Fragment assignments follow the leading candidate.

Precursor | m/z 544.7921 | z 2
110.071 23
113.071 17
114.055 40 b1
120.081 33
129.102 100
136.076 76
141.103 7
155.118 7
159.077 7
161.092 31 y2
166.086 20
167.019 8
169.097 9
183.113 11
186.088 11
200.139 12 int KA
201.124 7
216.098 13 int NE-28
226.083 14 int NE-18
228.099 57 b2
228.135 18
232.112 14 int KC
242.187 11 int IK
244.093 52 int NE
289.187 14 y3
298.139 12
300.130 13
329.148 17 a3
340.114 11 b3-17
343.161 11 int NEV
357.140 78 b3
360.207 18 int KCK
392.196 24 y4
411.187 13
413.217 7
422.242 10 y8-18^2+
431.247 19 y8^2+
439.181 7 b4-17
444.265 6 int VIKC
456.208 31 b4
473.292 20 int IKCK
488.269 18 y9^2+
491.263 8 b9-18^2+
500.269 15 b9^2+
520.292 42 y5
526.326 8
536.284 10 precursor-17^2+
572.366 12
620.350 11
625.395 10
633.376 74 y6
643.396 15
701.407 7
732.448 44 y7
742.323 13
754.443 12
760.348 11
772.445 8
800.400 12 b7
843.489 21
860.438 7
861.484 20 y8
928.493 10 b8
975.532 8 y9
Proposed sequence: (ac)-ANEVIKCKAA
Estimated probability: 0.99
Molecular formula: C46H81N13O15S; Error: +0.1 ppm; Bonds covered: 9 of 9; Source protein: Alcohol dehydrogenase class-3 (ADH5, P11766); Protein positions: 2-11; Taxon: Homo sapiens

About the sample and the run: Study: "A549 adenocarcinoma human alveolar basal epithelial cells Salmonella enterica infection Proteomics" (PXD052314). Species listed for the study: Escherichia coli and Homo sapiens. Sample details: strain: A549; material: cells. No protease step here; the peptides were measured undigested. Instrument: Orbitrap Exploris 480; fragmentation: HCD.